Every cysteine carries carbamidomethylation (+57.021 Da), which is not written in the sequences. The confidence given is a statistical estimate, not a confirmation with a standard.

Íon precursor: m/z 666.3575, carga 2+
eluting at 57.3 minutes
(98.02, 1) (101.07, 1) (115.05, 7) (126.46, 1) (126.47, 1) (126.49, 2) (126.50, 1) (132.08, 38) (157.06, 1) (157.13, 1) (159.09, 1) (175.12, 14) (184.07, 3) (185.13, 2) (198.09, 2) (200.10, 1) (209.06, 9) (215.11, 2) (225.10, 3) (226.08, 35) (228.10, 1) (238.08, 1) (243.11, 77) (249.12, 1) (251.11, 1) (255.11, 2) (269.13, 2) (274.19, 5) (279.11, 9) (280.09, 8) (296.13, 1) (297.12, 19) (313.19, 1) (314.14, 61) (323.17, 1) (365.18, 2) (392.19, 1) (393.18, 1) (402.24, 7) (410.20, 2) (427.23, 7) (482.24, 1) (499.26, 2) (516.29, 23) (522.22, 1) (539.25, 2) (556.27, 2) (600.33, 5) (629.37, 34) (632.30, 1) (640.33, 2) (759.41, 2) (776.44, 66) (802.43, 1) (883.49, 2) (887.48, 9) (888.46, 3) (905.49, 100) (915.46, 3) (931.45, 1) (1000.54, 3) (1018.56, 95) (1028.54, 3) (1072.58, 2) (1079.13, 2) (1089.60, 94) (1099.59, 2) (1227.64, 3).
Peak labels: 101.07 (immonium Q); 157.13 (int(AL-CO)); 175.12 (y1); 185.13 (int(AL)); 200.10 (int(QA)); 215.11 (a2); 225.10 (b2-H2O); 226.08 (b2-NH3); 243.11 (b2); 274.19 (y2); 296.13 (b3-H2O); 297.12 (b3-NH3); 313.19 (int(QAL)); 314.14 (b3); 402.24 (y3); 410.20 (b4-NH3); 427.23 (b4); 499.26 (y4-NH3); 516.29 (y4); 539.25 (b5-NH3); 556.27 (b5); 600.33 (y10-H2O++); 629.37 (y5); 759.41 (y6-NH3); 776.44 (y6); 887.48 (y7-H2O); 888.46 (y7-NH3); 905.49 (y7); 1018.56 (y8); 1072.58 (y9-NH3); 1089.60 (y9)
Candidates:
1) NQALEFLNQVR - 99%
Modifications: none
Share of listed intensity explained: 84%
Backbone bonds with an ion: 9 of 10
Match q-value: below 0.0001
Protein match: Exportin-T (SMACR_02296, A0A8S8ZLK7)
Position in protein: 23-33
Organism: Sordaria macrospora
Stretches of unproven order: N1-Q2

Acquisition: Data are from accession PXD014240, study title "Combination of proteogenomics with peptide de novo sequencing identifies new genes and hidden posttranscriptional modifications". Taxon: Sordaria macrospora. The protease here was trypsin.